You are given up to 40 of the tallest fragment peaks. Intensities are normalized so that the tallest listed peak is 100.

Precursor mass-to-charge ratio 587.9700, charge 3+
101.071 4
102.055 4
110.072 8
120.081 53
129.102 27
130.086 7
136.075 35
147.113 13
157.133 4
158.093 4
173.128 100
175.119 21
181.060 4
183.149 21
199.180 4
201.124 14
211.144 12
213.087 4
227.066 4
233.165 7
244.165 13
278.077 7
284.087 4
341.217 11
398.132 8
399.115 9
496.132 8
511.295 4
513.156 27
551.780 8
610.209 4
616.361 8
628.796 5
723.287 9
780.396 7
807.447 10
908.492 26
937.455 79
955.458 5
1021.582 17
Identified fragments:
a1 101.07
immonium F 120.08
y1-H2O 129.10
y1-NH3 130.09
immonium Y 136.08
y1 147.11
int(PL-CO) 183.15
int(PL) 211.14
int(DP) 213.09
b2-NH3 227.07
y2 244.17
b3-NH3 284.09
y3 341.22
b4-H2O 398.13
b4-NH3 399.12
y8++ 511.30
b5-H2O 513.16
b6-H2O 610.21
y10++ 616.36
b11-H2O++ 628.80
b7-H2O 723.29
y6 807.45
y7 908.49
y8 1021.58
Candidate: QN(+0.98)GDDPLLTYRFPPK (85%)
PTMs: deamidation on N2 | Elemental formula: C80H120N20O25 | Mass error: +8.4 ppm | Bonds covered: 7 of 14 | Protein: Prelamin-A/C (LMNA, P02545) | Organism: Homo sapiens

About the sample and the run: Species sampled: Homo sapiens. The sample: strain: primary human umbilical vein endothelial cells (HUVEC); material: cells; extract: nuclear protein fraction; treatment: untreated control; method: Q Exactive, data-dependent label-free. Peptides were generated by digestion with trypsin. Dissociation method: HCD.